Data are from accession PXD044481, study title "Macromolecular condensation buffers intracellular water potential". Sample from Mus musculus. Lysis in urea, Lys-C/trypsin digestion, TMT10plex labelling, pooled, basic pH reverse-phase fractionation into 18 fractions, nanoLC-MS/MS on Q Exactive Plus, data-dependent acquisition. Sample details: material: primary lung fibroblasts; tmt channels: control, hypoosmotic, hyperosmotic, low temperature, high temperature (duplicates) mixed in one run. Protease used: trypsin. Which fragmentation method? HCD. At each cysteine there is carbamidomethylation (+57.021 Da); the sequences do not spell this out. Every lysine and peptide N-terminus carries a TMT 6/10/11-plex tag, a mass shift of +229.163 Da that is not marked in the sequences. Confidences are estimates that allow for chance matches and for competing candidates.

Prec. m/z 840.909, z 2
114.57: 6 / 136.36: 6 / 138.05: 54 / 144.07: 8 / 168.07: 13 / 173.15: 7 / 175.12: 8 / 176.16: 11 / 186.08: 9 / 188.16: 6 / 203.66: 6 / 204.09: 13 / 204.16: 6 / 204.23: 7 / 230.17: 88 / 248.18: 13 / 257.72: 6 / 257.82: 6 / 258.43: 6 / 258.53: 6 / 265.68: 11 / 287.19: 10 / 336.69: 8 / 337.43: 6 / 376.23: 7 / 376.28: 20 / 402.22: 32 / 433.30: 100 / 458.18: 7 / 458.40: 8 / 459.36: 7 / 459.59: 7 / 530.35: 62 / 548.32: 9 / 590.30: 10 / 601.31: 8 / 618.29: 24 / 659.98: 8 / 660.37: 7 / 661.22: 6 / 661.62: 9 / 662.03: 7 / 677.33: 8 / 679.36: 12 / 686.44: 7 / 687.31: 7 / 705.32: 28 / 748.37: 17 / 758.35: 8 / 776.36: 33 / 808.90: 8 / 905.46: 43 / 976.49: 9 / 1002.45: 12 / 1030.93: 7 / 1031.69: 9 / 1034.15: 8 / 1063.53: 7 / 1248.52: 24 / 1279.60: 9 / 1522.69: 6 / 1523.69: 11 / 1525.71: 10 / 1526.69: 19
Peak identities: [(376.28, "y1 +K"), (433.30, "y2 +G"), (548.32, "y3 +D"), (679.36, "y4 +M"), (905.46, "y6 +PE"), (976.49, "y7 +A"), (1063.53, "y8 +S"), (1279.60, "y10 +SE"), (287.19, "b1 +G"), (402.22, "b2 +D"), (618.29, "b4 +SE"), (705.32, "b5 +S"), (776.36, "b6 +A"), (1002.45, "b8 +PE"), (1248.52, "b10 +MD"), (687.31, "b5-H2O"), (758.35, "b6-H2O"), (590.30, "a4"), (677.33, "a5"), (748.37, "a6"), (230.17, "intact tag")]
Rank 1: GDSESAPEMDGK (confident)
PTMs: only the fixed ones | Elemental formula: C63[13C]8H115N15[15N]2O27S | Calculated mass: 1679.8078 Da | Intensity explained: 53% | Measured neutral mass: 1679.803 Da